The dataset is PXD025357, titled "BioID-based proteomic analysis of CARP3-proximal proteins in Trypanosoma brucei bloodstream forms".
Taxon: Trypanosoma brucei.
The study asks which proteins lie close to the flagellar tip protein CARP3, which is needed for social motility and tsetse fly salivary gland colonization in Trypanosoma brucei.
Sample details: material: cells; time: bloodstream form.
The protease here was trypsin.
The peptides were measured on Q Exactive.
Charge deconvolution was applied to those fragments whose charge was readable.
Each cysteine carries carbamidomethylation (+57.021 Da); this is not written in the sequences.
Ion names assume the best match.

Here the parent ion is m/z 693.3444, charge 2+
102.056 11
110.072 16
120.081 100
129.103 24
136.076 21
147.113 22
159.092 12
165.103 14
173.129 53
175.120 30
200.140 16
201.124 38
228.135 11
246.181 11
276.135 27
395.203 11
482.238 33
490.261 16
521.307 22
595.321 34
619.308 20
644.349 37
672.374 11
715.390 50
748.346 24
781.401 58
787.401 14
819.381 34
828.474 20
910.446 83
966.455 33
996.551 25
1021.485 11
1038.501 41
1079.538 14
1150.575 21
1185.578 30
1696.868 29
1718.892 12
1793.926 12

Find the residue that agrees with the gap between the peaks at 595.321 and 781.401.
Subtraction gives 186.080, which matches the residue mass of tryptophan (W) (186.079).

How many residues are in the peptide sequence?
A total of 11 residues.

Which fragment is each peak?
y1 +R 175.12 | y3 +GY 395.20 | y4 +S 482.24 | y5 +L 595.32 | y6 +W 781.40 | y7 +E 910.45 | y8 +Q 1038.50 | y9 +F 1185.58 | b2 +SL 201.12 | y8-NH3 1021.49 | a2 173.13 | int(FQ) 276.14 | imm(E) 102.06 | imm(F) 120.08 | imm(Y) 136.08 | imm(W) 159.09

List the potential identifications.
SLFQEWLSGYR (very strong)

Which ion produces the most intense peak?
The peak at m/z 120.081 belongs to imm(F), i.e. the immonium ion of phenylalanine.